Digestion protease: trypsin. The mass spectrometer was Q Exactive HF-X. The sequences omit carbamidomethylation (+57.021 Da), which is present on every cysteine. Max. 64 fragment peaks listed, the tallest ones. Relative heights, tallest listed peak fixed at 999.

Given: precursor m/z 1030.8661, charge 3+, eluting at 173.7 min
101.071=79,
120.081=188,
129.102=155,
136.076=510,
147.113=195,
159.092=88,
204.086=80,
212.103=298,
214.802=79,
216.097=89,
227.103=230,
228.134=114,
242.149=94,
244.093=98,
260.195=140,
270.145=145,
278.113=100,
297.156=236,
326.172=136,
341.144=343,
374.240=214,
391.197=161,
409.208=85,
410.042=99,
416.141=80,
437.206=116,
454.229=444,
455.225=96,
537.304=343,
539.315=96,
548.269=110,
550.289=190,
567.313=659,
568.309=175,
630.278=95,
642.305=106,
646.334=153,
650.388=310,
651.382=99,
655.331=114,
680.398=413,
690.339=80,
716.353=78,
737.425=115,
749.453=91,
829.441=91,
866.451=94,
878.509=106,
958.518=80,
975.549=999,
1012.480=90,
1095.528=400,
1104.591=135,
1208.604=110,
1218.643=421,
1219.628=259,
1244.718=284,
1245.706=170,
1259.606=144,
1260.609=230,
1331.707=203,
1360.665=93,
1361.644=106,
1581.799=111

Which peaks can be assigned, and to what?
y8 975.549 | b5 567.313 | imm(Y) 136.076 | b4 454.229 | y10 1218.643 | b6 680.398 | b10 1095.528 | b3 341.144 | y4 537.304 | y5 650.388 | b2 212.103 | int(PE) 227.103 | y3 374.240 | y11 1331.707 | y1 147.113 | b5-NH3 550.289 | int(YLN) 391.197 | y1-H2O 129.102 | y2 260.195 | int(PEV) 326.172 | y9 1104.591 | b4-NH3 437.206 | b7 737.425 | int(LN) 228.134 | y13 1581.799 | b11 1208.604 | y7 878.509 | int(YN) 278.113 | int(EN) 244.093 | a5 539.315 | b8 866.451 | y6 749.453 | int(EN-CO) 216.097 | int(GEND) 416.141 | y8-NH3 958.518

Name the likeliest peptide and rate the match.
NPEILIGENDLTSLSYLNEPEVLYNLK, probability 0.99

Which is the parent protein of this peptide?
Myosin motor domain-containing protein (DPMN_028557, A0A9D4LXH1, Dreissena polymorpha), residues 72 to 98.

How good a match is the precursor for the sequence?
Theory gives m/z 1030.8676; the error is then -1.4 ppm.

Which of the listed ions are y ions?
y1, y2, y3, y4, y5, y6, y7, y8, y9, y10, y11 and y13.